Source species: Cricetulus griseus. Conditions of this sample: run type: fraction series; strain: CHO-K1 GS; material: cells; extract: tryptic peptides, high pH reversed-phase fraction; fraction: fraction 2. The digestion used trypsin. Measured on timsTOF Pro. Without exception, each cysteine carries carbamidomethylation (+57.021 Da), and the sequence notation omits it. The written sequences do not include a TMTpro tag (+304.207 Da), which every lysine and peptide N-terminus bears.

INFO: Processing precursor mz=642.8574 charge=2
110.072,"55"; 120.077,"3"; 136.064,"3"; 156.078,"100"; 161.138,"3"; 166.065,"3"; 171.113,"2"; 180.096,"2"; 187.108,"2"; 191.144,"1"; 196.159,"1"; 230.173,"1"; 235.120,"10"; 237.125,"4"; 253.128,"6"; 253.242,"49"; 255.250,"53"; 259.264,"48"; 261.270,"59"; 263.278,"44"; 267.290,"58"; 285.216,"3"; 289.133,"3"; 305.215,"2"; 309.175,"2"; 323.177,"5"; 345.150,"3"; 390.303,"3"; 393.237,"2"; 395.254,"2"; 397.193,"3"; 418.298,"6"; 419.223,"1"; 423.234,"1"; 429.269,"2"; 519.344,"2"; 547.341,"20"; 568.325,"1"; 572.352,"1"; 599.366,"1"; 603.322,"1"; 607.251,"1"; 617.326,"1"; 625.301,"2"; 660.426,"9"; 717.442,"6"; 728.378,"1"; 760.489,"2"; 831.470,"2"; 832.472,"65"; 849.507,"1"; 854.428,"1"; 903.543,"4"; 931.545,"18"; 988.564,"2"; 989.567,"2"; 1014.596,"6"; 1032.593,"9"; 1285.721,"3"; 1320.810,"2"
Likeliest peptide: IELGDVTPH (firm)
Calculated monoisotopic mass: 1283.7046 Da
Precursor error: -3.4 ppm
Intensity explained: 46%
Cleavages seen: 8 of 8
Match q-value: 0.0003
Neutral mass: 1283.700 Da
Order not fixed by the main ion series: none
Peak labels:
156.078  y1
832.472  b5
110.072  immonium H
547.341  b2
931.545  b6
235.120  y2-H2O
1032.593  b7
660.426  b3
717.442  b4
1014.596  b7-H2O
253.128  y2
418.298  b1
903.543  a6
390.303  a1
171.113  LG internal
305.215  cleaved tag
625.301  y6
519.344  a2